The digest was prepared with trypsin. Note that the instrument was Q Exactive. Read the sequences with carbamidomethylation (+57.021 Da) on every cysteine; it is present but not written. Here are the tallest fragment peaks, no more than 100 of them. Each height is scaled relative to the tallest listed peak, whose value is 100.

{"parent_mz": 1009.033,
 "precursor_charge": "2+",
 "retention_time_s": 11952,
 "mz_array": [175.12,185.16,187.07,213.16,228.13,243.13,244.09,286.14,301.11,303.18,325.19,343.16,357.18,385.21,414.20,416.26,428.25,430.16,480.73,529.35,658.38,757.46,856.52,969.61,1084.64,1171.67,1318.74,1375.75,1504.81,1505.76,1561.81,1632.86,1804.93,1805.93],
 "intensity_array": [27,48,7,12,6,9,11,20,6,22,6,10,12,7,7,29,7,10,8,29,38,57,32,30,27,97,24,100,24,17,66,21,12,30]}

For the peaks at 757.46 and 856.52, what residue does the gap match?
Here the gap is 99.06, a match for valine (V) with its residue mass of 99.07.

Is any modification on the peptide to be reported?
No, there is none to report.

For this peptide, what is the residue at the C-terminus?
Arginine, symbol R.

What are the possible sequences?
1. VIGDAGEGFSDLVVEIIQR [almost certain]

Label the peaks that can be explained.
y1 at 175.12, y2 at 303.18, y3 at 416.26, y4 at 529.35, y5 at 658.38, y6 at 757.46, y7 at 856.52, y8 at 969.61, y9 at 1084.64, y10 at 1171.67, y11 at 1318.74, y12 at 1375.75, y13 at 1504.81, y14 at 1561.81, y15 at 1632.86, y17 at 1804.93, b2 at 213.16, b4 at 385.21, a2 at 185.16, internal DA at 187.07, internal EI at 243.13, internal GDA at 244.09, internal IGD at 286.14, internal GDAG at 301.11, internal IGDA at 357.18

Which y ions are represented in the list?
y1, y2, y3, y4, y5, y6, y7, y8, y9, y10, y11, y12, y13, y14, y15 and y17.

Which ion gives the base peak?
The peak at m/z 1375.75 is assigned to y12, which represents the last 12 residues (GFSDLVVEIIQR), charge 1+.